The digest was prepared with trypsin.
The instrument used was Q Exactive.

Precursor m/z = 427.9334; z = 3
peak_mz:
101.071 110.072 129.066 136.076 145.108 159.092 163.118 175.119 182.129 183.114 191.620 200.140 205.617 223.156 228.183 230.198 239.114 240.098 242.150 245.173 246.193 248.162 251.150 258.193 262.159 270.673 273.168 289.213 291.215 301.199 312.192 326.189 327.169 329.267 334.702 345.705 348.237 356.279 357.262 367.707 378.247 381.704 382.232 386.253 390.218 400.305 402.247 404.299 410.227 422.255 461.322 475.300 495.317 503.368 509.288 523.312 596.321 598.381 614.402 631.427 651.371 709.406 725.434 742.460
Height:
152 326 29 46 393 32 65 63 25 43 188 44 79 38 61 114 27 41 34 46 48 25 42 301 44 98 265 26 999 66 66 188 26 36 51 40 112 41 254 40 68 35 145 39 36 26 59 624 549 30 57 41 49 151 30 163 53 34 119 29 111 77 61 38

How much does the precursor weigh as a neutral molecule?
1280.778 Da [(m/z − 1.00728) × 3].

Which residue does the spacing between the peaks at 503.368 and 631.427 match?
The difference is 128.059, which corresponds to glutamine (Q), residue mass 128.059.

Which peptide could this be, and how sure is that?
[+144.1021]-QHLQQVLK[+144.1021], probability 99%

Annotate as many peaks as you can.
291.215: y1, 404.299: y2, 410.227: b2, 145.108: tag ion, 110.072: imm H, 273.168: b1, 326.189: b4 2+, 523.312: b3, 101.071: imm Q, 503.368: y3, 382.232: a2, 614.402: y4-NH3, 651.371: b4, 205.617: b2 2+, 495.317: a3, 245.173: a1, 262.159: b3 2+, 251.150: internal HL, 223.156: internal HL-CO, 742.460: y5-NH3, 390.218: b5 2+, 381.704: b5-NH3 2+, 242.150: internal LQ, 422.255: parent-NH3 3+, 631.427: y4

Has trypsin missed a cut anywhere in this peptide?
No site was missed.

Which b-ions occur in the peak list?
b1, b2, b3, b4 and b5.